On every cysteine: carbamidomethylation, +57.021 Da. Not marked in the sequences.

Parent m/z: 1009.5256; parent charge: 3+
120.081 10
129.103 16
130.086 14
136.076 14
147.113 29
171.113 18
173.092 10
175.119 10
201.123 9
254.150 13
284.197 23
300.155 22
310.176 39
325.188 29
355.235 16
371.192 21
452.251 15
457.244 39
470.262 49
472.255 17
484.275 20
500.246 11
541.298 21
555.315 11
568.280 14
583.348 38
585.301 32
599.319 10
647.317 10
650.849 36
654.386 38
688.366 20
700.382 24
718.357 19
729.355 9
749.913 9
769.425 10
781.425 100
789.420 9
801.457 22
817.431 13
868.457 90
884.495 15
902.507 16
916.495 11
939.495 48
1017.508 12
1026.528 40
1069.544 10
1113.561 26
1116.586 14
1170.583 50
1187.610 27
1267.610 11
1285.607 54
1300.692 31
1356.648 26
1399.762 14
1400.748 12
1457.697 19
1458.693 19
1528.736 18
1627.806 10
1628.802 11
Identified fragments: 120.081 = Imm-F | 129.103 = y1-H2O | 130.086 = y1-NH3 | 136.076 = Imm-Y | 147.113 = y1 | 171.113 = b2 | 173.092 = int. AT | 284.197 = b3 | 300.155 = int. LAD | 310.176 = y2 | 325.188 = int. PVQ | 355.235 = b4 | 371.192 = int. ALAD | 452.251 = b5-H2O | 457.244 = y3 | 470.262 = b5 | 472.255 = int. PVQF | 568.280 = y4-NH3 | 583.348 = b6 | 585.301 = y4 | 654.386 = b7 | 729.355 = y14^2 | 781.425 = y6 | 801.457 = b8 | 868.457 = y7 | 884.495 = b9-H2O | 902.507 = b9 | 939.495 = y8 | 1026.528 = y9 | 1113.561 = y10 | 1170.583 = y11 | 1187.610 = b13 | 1267.610 = y12-H2O | 1285.607 = y12 | 1300.692 = b14 | 1356.648 = y13 | 1399.762 = b15 | 1457.697 = y14 | 1458.693 = y14 isotope | 1528.736 = y15 | 1627.806 = y16 | 1628.802 = y16 isotope
Best candidate: VALADIAFTGGGNIVVATADGSSASPVQFYK (confidence 0.99)
Mods: none
Monoisotopic mass: 3025.5397 Da
Mass error: +5.1 ppm
Explained intensity: 79%
Bonds covered: 25 of 30
Protein: Mediator of RNA polymerase II transcription subunit 16 (MED16, Q9Y2X0)
Residues: 213-243
Measured neutral mass: 3025.555 Da
Order taken from the database: V1-A2, G10-N13, P26-V27

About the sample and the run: Source species: Homo sapiens. Cleavage enzyme: trypsin. The method of fragmentation was HCD.